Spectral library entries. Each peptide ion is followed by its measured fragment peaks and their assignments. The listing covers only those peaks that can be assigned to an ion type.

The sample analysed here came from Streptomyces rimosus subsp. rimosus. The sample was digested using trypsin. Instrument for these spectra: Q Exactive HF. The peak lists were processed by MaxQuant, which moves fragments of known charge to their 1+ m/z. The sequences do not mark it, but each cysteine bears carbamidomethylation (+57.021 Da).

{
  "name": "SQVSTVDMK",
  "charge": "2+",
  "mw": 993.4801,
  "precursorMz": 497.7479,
  "peaks": [[72.08, 464, "V immonium"], [84.05, 133, "Q-NH3 immonium"], [84.08, 323, "K-NH3 immonium"], [101.07, 166, "Q immonium"], [129.10, 680, "y(1)-H2O"], [130.09, 107, "y(1)-NH3"], [147.11, 254, "y(1)"], [188.10, 69, "a(2)"], [198.09, 73, "b(2)-H2O"], [199.07, 177, "b(2)-NH3"], [216.10, 999, "b(2)"], [278.15, 485, "y(2)"], [393.18, 196, "y(3)"], [403.18, 121, "internal STVD"], [492.25, 85, "y(4)"], [593.30, 77, "y(5)"], [680.33, 444, "y(6)"], [779.40, 478, "y(7)"]]
}
How sure: confident, 99%